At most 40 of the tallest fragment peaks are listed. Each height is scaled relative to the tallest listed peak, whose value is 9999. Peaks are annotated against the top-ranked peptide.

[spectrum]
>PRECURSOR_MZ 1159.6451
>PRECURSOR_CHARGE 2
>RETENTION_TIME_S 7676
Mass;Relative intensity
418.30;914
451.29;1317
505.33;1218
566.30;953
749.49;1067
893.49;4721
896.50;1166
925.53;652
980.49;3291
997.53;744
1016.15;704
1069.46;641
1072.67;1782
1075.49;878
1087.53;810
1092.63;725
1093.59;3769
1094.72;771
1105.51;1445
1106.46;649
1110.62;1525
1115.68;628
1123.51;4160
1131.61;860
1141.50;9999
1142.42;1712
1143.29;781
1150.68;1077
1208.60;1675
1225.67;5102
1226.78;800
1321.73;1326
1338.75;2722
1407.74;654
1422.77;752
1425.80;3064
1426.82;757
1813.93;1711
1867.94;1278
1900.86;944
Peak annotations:
mz,ion
451.29,y1 +K(tmtpro)
566.30,y2 +D
893.49,y5 +PTE
980.49,y6 +S
1093.59,y7 +L
1208.60,y8 +D
1321.73,y9 +L
1422.77,y10 +T
1813.93,y13 +PFF
1900.86,y14 +S
418.30,b1 +(tmtpro)-L
505.33,b2 +S
749.49,b4 +PF
896.50,b5 +F
997.53,b6 +T
1110.62,b7 +L
1225.67,b8 +D
1338.75,b9 +L
1425.80,b10 +S
1867.94,b14
1075.49,y7-18
1092.63,b7-18
1407.74,b10-18
1150.68,parent-18(2+)
1094.72,y7+i
1226.78,b8+i
1426.82,b10+i
Rank 1: (tmtpro)-LSPFFTLDLSPTEDK(tmtpro) (prob. 0.99)
Modifications: a TMTpro tag on the N-terminus and a TMTpro tag on K15
Molecular formula: C95[13C]14H170N18[15N]4O32
Precursor error: +2.3 ppm
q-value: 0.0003
Organism: Rattus norvegicus
Order taken from the database: P3-F4, P11-E13

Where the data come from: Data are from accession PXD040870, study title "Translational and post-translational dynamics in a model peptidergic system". Source species: Rattus norvegicus. Peptides were generated by digestion with trypsin. The mass spectrometer used was Orbitrap Fusion Lumos, with CID as the fragmentation method. Expect fragment mass errors of up to 0.5 m/z.